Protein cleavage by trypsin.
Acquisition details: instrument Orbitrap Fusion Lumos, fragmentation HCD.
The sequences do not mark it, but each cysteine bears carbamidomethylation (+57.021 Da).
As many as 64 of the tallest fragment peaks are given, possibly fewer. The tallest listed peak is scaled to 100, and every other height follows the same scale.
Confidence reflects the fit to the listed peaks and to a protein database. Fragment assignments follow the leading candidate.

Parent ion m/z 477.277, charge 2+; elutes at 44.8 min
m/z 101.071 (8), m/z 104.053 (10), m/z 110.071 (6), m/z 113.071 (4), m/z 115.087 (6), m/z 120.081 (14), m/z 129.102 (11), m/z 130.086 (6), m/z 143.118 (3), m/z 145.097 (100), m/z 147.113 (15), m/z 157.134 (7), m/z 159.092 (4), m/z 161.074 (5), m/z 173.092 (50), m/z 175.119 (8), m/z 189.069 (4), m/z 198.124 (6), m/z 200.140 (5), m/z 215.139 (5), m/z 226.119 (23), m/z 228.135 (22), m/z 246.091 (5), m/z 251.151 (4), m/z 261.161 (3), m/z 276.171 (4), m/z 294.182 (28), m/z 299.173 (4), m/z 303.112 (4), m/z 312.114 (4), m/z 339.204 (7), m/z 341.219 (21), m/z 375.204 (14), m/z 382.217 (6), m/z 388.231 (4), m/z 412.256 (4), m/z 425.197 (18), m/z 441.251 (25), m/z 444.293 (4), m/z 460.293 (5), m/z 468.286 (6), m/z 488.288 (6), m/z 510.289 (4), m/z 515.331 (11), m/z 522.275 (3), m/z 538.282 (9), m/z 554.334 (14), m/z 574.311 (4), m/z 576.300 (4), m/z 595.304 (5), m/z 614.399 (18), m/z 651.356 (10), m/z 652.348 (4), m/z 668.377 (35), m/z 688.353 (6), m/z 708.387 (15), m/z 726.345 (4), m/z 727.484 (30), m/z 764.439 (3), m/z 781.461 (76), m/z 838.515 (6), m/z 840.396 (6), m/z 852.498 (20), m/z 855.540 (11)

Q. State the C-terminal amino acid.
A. The residue is lysine (K).

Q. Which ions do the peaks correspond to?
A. 147.113 y1 +K | 294.182 y2 +F | 441.251 y3 +F | 554.334 y4 +L | 668.377 y5 +N | 781.461 y6 +L | 852.498 y7 +A | 173.092 b2 +TA | 129.102 y1-H2O | 130.086 y1-NH3 | 276.171 y2-H2O | 651.356 y5-NH3 | 764.439 y6-NH3 | 145.097 a2 | 200.140 LN-CO internal | 228.135 LN internal | 261.161 LF internal | 299.173 ALN internal | 341.219 LNL internal | 375.204 NLF internal | 412.256 ALNL internal | 488.288 LNLF internal | 522.275 NLFF internal | 120.081 imm F

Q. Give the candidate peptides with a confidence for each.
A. TALNLFFK - confident

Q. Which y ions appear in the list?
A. y1, y2, y3, y4, y5, y6 and y7.

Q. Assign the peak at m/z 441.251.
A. Identity of m/z 441.251: y3 - the last 3 residues (FFK), charge 1+.

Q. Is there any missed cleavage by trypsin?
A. No, none.